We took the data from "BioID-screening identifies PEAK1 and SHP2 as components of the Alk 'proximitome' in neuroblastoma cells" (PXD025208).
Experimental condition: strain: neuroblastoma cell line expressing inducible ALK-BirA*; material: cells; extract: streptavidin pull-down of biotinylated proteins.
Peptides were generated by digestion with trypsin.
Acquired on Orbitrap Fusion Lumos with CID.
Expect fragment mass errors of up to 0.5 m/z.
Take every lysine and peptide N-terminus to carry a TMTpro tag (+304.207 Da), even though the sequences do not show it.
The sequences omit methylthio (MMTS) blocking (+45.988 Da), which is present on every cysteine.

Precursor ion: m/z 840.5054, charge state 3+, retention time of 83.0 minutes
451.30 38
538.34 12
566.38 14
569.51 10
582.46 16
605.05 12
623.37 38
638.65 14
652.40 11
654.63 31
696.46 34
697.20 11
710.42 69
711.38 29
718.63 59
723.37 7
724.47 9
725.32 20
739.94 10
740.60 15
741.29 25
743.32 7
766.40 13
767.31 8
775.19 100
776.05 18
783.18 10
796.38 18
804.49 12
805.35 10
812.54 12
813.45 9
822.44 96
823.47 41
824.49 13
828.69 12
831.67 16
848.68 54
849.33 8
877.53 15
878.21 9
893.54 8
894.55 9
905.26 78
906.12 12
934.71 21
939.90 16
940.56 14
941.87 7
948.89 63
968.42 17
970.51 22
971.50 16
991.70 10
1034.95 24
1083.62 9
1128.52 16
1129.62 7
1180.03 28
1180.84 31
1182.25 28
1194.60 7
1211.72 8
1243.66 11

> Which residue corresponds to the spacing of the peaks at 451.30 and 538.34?
The interval measures 87.04 and matches serine (S), residue mass 87.03.

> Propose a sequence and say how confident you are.
1. KLSLLIDSFQNNSK	high, 99%

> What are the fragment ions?
y1: 451.30
y2: 538.34
b5++: 582.46
y3: 652.40
b7++: 696.46
b8++: 739.94
y4: 766.40
a2: 822.44
b10++ or y5-NH3: 877.53
y5: 894.55
b11++: 934.71
b12++: 991.70
y7: 1128.52
y7 M+1: 1129.62
y8: 1243.66